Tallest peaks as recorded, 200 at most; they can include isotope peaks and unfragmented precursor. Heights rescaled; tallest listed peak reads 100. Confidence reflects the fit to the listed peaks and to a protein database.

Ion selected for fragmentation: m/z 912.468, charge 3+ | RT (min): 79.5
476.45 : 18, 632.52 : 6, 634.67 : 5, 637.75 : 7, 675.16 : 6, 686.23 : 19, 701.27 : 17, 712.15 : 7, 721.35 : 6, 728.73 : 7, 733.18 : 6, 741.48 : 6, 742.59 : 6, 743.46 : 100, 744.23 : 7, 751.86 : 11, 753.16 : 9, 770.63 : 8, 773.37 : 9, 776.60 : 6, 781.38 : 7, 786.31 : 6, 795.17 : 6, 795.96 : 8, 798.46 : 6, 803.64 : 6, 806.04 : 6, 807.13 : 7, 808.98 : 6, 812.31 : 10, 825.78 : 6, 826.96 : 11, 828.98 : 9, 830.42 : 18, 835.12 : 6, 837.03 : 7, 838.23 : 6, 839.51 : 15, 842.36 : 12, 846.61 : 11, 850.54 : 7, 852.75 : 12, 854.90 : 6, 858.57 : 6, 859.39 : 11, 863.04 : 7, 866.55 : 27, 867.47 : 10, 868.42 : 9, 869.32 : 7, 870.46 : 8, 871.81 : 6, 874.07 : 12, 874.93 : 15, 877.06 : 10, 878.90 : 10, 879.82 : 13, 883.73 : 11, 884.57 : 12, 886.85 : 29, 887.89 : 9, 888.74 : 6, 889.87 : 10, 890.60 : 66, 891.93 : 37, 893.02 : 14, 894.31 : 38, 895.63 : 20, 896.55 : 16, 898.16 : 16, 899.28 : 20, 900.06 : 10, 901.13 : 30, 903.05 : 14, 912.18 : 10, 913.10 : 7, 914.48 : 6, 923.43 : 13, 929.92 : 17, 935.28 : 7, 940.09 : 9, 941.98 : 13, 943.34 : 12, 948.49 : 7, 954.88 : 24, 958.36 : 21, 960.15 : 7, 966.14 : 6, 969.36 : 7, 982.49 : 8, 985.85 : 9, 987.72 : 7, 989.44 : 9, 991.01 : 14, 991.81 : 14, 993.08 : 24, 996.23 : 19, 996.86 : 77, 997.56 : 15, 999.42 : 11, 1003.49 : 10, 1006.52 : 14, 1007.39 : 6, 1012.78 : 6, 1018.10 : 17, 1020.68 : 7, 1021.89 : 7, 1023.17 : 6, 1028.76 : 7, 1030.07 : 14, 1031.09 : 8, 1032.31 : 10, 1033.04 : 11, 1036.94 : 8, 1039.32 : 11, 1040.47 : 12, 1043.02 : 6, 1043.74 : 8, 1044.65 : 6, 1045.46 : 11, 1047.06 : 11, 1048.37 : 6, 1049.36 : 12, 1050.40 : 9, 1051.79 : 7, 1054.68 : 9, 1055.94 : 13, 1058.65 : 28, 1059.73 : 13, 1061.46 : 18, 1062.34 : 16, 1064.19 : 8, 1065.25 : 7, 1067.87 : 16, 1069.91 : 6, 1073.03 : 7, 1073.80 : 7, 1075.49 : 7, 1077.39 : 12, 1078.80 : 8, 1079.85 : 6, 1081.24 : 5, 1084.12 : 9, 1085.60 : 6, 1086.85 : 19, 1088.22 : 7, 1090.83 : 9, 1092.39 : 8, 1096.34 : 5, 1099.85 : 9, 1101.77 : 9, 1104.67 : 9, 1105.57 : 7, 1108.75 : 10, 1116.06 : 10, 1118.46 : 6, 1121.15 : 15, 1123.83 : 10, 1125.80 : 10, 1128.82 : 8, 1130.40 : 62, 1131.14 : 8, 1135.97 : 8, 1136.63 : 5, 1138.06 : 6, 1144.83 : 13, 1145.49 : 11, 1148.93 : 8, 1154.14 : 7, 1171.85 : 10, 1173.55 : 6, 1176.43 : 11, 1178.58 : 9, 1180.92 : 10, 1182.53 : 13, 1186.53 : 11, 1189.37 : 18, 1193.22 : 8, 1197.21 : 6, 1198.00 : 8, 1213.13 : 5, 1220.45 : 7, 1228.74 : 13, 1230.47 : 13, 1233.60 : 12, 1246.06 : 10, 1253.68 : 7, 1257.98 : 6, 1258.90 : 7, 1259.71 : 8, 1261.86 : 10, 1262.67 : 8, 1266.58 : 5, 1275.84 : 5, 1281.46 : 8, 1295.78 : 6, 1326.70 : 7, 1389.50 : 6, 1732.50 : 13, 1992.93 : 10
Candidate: LVDEDEPLFMSLIDDLFPGITLDK
Reliability: 90%
Modifications: none
Calculated mass: 2734.3663 Da
Share of listed intensity explained: 21%
Annotation: 476.45 y4, 701.27 b6, 743.46 y7, 751.86 b13²⁺, 798.46 b7, 839.51 y15²⁺, 890.60 y8, 923.43 b16²⁺, 996.86 b17²⁺, 1003.49 y9, 1018.10 y18²⁺, 1040.47 b9-H2O, 1045.46 b18²⁺, 1058.65 b9, 1059.73 b9 iso1, 1130.40 b20²⁺, 1233.60 y11, 1992.93 b17

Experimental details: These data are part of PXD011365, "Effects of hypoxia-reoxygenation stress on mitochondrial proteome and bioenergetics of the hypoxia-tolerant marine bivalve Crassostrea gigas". The sample derives from Magallana gigas. Sample details: material: gill mitochondria. The enzyme used for digestion was trypsin. The data were collected using CID fragmentation. Low-resolution MS/MS; allow 0.5 m/z on fragment masses.